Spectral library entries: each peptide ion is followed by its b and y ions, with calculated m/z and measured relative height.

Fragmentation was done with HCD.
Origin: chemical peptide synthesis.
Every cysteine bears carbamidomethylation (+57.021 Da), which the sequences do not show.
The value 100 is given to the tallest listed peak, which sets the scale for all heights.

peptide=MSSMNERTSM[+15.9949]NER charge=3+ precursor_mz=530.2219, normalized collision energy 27
[175.119,1.52%] "y1"
[219.080,7.71%] "b2"
[306.112,1.03%] "b3"
[418.204,0.50%] "y3"
[455.214,1.95%] "y7 2+"
[519.735,2.04%] "y8 2+"
[576.757,10.44%] "y9 2+"
[642.277,10.10%] "y10 2+"
[652.272,0.50%] "y5"
[685.793,62.06%] "y11 2+"
[729.309,100.00%] "y12 2+"

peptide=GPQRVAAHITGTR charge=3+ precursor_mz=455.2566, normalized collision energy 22
[155.081,1.60%] "b2"
[175.119,2.28%] "y1"
[274.164,2.31%] "y5 2+"
[333.188,10.14%] "y3"
[342.693,17.25%] "y6 2+"
[378.212,6.12%] "y7 2+"
[409.225,100.00%] "b8 2+"
[434.236,74.76%] "y4"
[465.767,61.72%] "b9 2+"
[516.291,8.25%] "b10 2+"
[547.320,49.85%] "y5"
[605.344,3.23%] "y11 2+"
[680.384,18.36%] "b7"
[684.379,3.11%] "y6"
[817.443,8.09%] "b8"

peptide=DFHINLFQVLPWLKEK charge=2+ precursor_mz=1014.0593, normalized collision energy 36
[147.113,2.53%] "y1"
[276.155,6.48%] "y2"
[400.162,100.00%] "b3"
[404.250,18.20%] "y3"
[508.253,1.29%] "b8 2+"
[513.246,20.20%] "b4"
[517.334,12.25%] "y4"
[627.289,24.00%] "b5"
[703.414,4.59%] "y5"
[740.373,18.32%] "b6"
[800.466,46.80%] "y6"
[887.441,9.78%] "b7"
[913.551,8.87%] "y7"
[1012.619,2.63%] "y8"
[1015.500,16.08%] "b8"
[1114.568,14.06%] "b9"
[1227.652,5.06%] "b10"
[1287.746,4.86%] "y10"
[1514.873,2.69%] "y12"